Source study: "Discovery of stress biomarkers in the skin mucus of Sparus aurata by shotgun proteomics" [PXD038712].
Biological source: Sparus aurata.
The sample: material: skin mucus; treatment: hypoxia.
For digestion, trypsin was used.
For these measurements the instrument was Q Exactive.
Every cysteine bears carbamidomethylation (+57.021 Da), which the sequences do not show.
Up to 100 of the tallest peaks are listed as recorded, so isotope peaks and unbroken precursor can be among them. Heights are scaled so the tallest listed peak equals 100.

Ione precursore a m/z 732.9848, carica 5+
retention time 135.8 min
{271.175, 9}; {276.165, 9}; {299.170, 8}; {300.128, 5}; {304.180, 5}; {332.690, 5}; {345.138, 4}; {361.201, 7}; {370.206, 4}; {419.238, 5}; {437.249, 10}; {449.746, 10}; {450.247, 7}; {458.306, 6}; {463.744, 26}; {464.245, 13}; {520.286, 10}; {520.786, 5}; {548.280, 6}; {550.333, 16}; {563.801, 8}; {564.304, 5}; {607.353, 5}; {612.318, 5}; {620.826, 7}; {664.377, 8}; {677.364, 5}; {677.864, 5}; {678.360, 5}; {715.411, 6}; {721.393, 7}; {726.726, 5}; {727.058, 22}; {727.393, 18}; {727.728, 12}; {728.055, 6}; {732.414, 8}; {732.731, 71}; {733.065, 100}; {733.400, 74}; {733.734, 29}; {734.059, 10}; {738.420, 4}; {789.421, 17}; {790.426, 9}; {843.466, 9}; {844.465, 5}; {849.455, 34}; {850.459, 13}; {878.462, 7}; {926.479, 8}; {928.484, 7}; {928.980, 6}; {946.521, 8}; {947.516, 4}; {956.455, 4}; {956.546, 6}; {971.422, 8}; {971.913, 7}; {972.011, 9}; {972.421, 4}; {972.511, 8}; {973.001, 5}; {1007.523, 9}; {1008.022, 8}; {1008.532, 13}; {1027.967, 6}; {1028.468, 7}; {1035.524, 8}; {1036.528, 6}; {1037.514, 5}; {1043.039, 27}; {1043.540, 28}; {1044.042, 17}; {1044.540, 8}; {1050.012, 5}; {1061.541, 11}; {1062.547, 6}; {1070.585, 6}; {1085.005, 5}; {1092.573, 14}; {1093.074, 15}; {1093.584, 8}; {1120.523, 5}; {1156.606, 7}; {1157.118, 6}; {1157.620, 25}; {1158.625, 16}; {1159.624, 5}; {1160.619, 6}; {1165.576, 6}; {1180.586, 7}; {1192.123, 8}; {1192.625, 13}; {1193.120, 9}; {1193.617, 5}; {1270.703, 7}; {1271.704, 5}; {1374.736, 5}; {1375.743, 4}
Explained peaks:
- 946.521: y8
- 1061.541: y9
- 1160.619: y10
- 1374.736: y12
- 928.484: y17++
- 972.011: y18++
- 1007.523: y19++
- 1043.039: y20++
- 1092.573: y21++
- 1156.606: y22++
- 1192.123: y23++
- 437.249: b4
- 550.333: b5
- 607.353: b6
- 304.180: b6++
- 664.377: b7
- 332.690: b7++
- 721.393: b8
- 361.201: b8++
- 849.455: b9
- 1037.514: b11
- 1165.576: b13
- 419.238: b4-H2O
- 299.170: int(AQV)
- 300.128: int(GGGQ)
- 370.206: int(GIAQ)
- 850.459: b9 isotope
- 928.980: y17++ isotope
- 947.516: y8 isotope
- 972.511: y18++ isotope
- 1008.022: y19++ isotope
- 1008.532: y19++ 2nd isotope
- 1043.540: y20++ isotope
- 1044.042: y20++ 2nd isotope
- 1044.540: y20++ 3rd isotope
- 1062.547: y9 isotope
- 1093.074: y21++ isotope
- 1093.584: y21++ 2nd isotope
- 1192.625: y23++ isotope
- 1193.120: y23++ 2nd isotope
- 1193.617: y23++ 3rd isotope
- 1375.743: y12 isotope
ID: HVTVIGGGQMGAGIAQVAASTGHSVTLVDTNDDILKK, probability 99%
Modified residues: none; Formula: C156H262N46O53S; Mass error: -1.8 ppm; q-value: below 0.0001; Source protein: 3-hydroxyacyl-CoA dehydrogenase (HADH, A0A671WSK9); Observed mass: 3659.888 Da